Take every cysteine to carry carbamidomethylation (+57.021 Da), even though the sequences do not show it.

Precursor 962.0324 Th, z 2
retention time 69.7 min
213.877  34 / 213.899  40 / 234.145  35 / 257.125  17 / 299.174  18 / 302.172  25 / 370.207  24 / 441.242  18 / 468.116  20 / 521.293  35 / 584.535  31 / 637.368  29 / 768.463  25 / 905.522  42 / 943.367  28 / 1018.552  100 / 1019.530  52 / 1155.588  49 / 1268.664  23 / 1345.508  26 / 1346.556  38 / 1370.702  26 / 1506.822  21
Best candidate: ALGQAITLHPESAISK(lac)SK
Conf.: 40%
Interpreted peaks:
* 1018.552 = y9
* 1155.588 = y10
* 905.522 = b9
* 521.293 = y4
* 234.145 = y2
* 637.368 = b7-H2O
* 768.463 = b8
* 370.207 = b4
* 1268.664 = y11
* 299.174 = int. LGQ
* 441.242 = b5
* 257.125 = int. GQA

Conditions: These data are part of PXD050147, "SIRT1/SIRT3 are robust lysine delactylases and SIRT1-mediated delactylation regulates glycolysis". The sample was taken from Homo sapiens. Sample conditions: strain: HepG2; material: cells; health: hepatoblastoma; genotype: SIRT1 knockout; extract: lysine lactylation peptide enrichment (pan anti-Kla). Protein digestion was performed with trypsin. Spectra from Q Exactive HF, fragmentation method HCD.